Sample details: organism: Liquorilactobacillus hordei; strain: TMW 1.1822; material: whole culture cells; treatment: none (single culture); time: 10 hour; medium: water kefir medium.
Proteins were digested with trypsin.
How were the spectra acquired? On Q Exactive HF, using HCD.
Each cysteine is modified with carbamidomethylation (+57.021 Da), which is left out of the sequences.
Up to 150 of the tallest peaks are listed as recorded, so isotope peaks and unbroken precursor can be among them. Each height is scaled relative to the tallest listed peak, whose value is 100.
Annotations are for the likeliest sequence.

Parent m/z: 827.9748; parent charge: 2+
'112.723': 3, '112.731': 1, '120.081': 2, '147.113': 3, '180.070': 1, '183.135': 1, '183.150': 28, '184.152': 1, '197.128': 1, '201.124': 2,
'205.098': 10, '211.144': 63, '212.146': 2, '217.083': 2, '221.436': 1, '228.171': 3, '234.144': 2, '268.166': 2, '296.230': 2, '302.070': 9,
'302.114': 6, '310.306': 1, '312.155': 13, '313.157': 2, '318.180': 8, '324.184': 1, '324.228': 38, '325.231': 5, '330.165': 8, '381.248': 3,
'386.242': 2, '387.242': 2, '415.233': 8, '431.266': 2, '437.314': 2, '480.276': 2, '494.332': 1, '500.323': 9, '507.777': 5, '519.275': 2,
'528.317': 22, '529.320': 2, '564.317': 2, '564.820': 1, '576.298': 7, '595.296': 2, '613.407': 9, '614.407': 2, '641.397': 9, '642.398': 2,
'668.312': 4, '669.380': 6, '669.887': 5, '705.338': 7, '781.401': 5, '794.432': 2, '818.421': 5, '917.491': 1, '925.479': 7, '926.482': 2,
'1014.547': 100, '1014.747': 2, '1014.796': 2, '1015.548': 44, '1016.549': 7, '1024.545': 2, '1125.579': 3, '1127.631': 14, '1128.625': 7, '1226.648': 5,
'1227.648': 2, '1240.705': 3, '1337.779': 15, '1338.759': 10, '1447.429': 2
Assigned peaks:
y10	1014.55
internal-LP	211.14
y10 13C	1015.55
internal-LPI	324.23
internal-LP-CO	183.15
b5	528.32
y13	1337.78
y11	1127.63
b2	205.10
a5	500.32
a6	613.41
b6	641.40
b4	415.23
b3	318.18
y6	576.30
y10 13C2	1016.55
y11 13C	1128.63
y7	705.34
y13 2+	669.38
y10 2+	507.78
y8	818.42
y13 2+ 13C	669.89
internal-LPI 13C	325.23
internal-GLPI	381.25
y1	147.11
y12	1240.71
y5	519.28
y11 2+	564.32
b6 13C	642.40
internal-LP 13C	212.15
b5 13C	529.32
y2	234.14
a6 13C	614.41
internal-GLP	268.17
internal-IS	201.12
immonium F	120.08
internal-LPII	437.31
y11 2+ 13C	564.82
internal-PV	197.13
y9	917.49
internal-LP-CO 13C	184.15
Possible sequences:
#1 FGLPIIPVIEGGDISK 99%
PTMs: none | Formula: C78H127N17O22 | Calculated mass: 1653.9342 Da | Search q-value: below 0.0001 | Protein match: Leucine--tRNA ligase (leuS, A0A3Q8C9T9) | Observed mass: 1653.935 Da | Order not fixed by the main ion series: F1-G2, G12-I14